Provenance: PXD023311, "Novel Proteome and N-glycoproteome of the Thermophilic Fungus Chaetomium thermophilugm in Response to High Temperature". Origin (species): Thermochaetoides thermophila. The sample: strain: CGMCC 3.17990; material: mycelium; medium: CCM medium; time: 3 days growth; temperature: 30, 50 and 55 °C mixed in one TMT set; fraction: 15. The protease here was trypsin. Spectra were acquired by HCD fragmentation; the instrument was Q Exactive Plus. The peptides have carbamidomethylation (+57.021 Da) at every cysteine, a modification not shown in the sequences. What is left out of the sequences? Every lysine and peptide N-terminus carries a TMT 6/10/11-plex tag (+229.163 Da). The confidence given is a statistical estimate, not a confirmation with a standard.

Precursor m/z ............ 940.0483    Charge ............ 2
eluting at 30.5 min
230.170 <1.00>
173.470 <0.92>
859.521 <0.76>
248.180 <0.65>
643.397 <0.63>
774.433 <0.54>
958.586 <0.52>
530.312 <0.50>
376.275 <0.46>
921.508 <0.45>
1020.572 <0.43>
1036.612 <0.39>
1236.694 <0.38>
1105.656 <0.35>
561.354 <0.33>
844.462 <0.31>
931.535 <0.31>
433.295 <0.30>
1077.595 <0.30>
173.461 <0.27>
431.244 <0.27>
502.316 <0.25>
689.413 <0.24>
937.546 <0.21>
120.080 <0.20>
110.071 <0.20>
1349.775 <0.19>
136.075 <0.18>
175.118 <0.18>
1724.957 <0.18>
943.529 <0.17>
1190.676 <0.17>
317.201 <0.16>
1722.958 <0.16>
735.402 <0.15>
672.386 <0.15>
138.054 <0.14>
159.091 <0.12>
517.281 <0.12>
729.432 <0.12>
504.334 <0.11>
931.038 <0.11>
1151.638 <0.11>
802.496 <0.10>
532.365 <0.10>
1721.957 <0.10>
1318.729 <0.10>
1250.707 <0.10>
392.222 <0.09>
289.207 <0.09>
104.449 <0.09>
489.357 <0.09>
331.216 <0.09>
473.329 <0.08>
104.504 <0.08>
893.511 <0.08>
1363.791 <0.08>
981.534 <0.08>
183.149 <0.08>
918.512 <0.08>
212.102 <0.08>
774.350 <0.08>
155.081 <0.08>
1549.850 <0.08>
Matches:
1. SNVIMFVGLQGAGK | confident
Elemental formula: C79[13C]8H145N19[15N]2O22S
Theoretical neutral mass: 1878.0803 Da
Precursor mass error: +0.9 ppm
Intensity explained: 61%
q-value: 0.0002
Protein's organism: Chaetomium thermophilum
Measured neutral mass: 1878.082 Da
Residues the ladder does not order: none
Fragment assignments:
y1 +K 376.275
y2 +G 433.295
y3 +A 504.334
y4 +G 561.354
y5 +Q 689.413
y6 +L 802.496
y7 +G 859.521
y8 +V 958.586
y9 +F 1105.656
y10 +M 1236.694
y11 +I 1349.775
b1 +S 317.201
b2 +N 431.244
b3 +V 530.312
b4 +I 643.397
b5 +M 774.433
b6 +F 921.508
b7 +V 1020.572
b8 +G 1077.595
b9 +L 1190.676
b10 +Q 1318.729
y5-NH3 672.386
a1 289.207
a3 502.316
a6 893.511
prec-H2O^2 931.038
prec-NH3^2 931.535
imm F 120.080
whole tag 230.170